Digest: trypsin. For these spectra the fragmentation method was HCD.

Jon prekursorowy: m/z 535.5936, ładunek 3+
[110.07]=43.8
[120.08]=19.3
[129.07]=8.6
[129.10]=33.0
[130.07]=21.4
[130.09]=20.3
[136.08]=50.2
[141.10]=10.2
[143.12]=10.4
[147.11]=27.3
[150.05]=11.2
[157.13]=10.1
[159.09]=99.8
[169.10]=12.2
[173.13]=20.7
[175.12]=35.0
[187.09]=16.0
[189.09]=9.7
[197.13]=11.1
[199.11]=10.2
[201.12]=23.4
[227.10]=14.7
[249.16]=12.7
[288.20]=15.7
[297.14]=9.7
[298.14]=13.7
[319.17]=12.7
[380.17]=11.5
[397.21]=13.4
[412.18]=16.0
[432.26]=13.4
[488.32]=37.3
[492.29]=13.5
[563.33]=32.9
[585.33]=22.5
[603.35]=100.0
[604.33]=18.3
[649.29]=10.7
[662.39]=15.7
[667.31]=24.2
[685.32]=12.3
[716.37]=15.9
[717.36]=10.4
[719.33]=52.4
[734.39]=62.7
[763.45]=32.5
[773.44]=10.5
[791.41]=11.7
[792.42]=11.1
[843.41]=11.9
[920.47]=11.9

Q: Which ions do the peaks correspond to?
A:
imm W 159.09
TV-CO internal 173.13
y1 175.12
b2 197.13
PE-CO internal 199.11
TV internal 201.12
PE internal 227.10
y2 288.20
PEA internal 298.14
b4 397.21
PEAN internal 412.18
y4 488.32
y5-H2O 585.33
y5 603.35
b7-H2O 667.31
b7 685.32
y6-H2O 716.37
y6-NH3 717.36
y6 734.39
y7 920.47

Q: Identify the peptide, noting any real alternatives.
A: VPEANSSWMDTVIR 99%

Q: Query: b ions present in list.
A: b2, b4 and b7.